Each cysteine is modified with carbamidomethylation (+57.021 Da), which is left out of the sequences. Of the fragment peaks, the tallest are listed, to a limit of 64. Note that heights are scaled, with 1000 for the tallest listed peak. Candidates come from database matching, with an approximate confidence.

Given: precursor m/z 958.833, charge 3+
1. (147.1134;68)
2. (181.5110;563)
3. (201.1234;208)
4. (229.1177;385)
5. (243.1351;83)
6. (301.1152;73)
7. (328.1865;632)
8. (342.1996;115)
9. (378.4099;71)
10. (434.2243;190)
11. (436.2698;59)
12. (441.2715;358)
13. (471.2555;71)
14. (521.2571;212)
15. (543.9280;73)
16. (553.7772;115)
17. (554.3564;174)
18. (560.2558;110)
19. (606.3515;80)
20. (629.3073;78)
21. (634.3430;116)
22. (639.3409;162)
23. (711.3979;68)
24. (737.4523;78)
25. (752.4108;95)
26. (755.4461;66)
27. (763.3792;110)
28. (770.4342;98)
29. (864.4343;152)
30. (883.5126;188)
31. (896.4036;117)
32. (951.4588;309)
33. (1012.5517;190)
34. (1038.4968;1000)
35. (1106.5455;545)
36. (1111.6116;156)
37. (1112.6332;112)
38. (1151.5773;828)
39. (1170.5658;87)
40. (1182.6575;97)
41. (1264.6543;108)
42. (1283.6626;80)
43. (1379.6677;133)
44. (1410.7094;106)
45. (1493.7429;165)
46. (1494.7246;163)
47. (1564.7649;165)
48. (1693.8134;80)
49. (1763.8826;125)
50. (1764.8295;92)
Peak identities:
| m/z | ion |
|---|---|
| 147.11 | y1+ |
| 434.22 | y4+ |
| 521.26 | y5+ |
| 634.34 | y6+ |
| 763.38 | y7+ |
| 864.43 | y8+ |
| 951.46 | y9+ |
| 1038.50 | y10+ |
| 1151.58 | y11+ |
| 1264.65 | y12+ |
| 1379.67 | y13+ |
| 1493.74 | y14+ |
| 1564.76 | y15+ |
| 1763.88 | y17+ |
| 229.12 | b2+ |
| 328.19 | b3+ |
| 441.27 | b4+ |
| 554.36 | b5+ |
| 770.43 | b7+ |
| 883.51 | b8+ |
| 1012.55 | b9+ |
| 1111.61 | b10+ |
| 1182.66 | b11+ |
| 752.41 | b7-H2O+ |
| 201.12 | a2+ |
| 243.14 | internal-EI |
| 301.12 | internal-AND |
| 342.20 | internal-IEV |
Likeliest peptide: DLVLLSEIEVAQANDIISSTEISSAEK (firm, 99%)
PTMs: none
Chemical formula: C123H208N30O48
Calculated monoisotopic mass: 2873.4757 Da
Explained intensity: 69%
Cleavages seen: 22 of 26
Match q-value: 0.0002
Protein match: Microtubule-associated protein 4 (MAP4, P27816)
Protein's organism: Homo sapiens
Observed mass: 2873.477 Da
Residues the ladder does not order: D1-L2, S6-E7, S24-E26

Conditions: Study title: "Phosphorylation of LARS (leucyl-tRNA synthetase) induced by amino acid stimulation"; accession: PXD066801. The sample was taken from Homo sapiens. Conditions of this sample: strain: HEK293T; material: cells; genotype: overexpression of FLAG-tagged LARS; extract: anti-FLAG affinity purification, in-gel digest of LARS band. Digest: trypsin. Recorded on Orbitrap Eclipse.